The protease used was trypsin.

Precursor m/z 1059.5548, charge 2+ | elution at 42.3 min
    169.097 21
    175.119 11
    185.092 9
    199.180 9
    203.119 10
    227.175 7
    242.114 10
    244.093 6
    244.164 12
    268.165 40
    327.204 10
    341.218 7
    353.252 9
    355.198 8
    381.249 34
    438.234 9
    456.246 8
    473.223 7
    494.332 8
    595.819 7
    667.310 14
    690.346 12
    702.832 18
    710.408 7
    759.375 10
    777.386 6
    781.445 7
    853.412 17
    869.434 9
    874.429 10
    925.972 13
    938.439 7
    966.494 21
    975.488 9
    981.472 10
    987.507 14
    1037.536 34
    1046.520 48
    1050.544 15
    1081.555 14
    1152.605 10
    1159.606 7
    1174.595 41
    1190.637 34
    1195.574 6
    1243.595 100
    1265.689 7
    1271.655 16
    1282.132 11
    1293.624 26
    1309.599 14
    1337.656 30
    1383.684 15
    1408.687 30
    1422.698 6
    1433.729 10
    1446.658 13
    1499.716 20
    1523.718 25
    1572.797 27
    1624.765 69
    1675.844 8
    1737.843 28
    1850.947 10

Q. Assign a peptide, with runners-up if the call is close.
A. PAVLITDAYHALYTNQTAR (99%)

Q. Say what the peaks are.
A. y1 175.119, y6 690.346, y7 853.412, y8 966.494, y9 1037.536, y10 1174.595, y11 1337.656, y12 1408.687, y13 1523.718, y14 1624.765, y15 1737.843, y15 2+ 869.434, y16 1850.947, y16 2+ 925.972, b2 169.097, b3 268.165, b4 381.249, b5 494.332, b7 710.408, b8 781.445, b10 1081.555, b11 1152.605, b12 1265.689, a4 353.252, prec-H2O 2+ 1050.544, int. LI-CO 199.180, int. LI 227.175

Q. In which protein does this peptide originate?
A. Cleavage and polyadenylation specificity factor subunit 2 (CPSF100, Q9LKF9), residues 194 to 212; the same sequence is also encoded elsewhere (other genes: 3).

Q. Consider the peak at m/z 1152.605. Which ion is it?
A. The ion observed at m/z 1152.605 is b11. It represents the first 11 residues (PAVLITDAYHA), charge 1+.

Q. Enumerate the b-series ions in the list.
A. b2, b3, b4, b5, b7, b8, b10, b11 and b12.

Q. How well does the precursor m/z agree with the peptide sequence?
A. The calculated value is m/z 1059.5526, and the resulting error is +2.1 ppm.